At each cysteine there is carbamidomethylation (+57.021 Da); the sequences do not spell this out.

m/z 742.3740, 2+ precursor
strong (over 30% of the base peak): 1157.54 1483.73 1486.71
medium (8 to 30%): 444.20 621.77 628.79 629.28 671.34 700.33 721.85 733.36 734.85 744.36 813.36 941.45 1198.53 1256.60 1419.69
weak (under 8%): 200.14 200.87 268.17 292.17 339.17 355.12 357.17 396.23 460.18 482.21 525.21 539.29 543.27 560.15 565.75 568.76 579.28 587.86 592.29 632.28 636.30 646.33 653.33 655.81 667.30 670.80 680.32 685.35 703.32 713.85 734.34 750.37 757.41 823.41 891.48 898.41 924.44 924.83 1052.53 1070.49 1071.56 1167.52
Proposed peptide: NLVSEQIAANCHK
Reliability: 99%
Modifications: only the fixed ones
Backbone bonds with an ion: 9 of 12
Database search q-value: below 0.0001
Taxon: Flavobacterium johnsoniae
Measured neutral mass: 1482.733 Da
Residues whose order the peaks leave open: A9-N10, C11-K13
Annotation: 200.14 a2, 396.23 b4-H2O, 444.20 y3, 543.27 b5, 579.28 y10^2+, 628.79 y11^2+, 629.28 y5, 653.33 b6-H2O, 671.34 b6, 685.35 y12^2+, 700.33 y6, 733.36 parent-H2O^2+, 924.44 y8-NH3, 941.45 y8, 1070.49 y9, 1157.54 y10, 1256.60 y11, 1483.73 parent

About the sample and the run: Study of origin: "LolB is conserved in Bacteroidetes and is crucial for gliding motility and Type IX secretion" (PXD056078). Sample origin: Flavobacterium johnsoniae. Proteolysis: trypsin. Measurements were performed with timsTOF Pro as the instrument.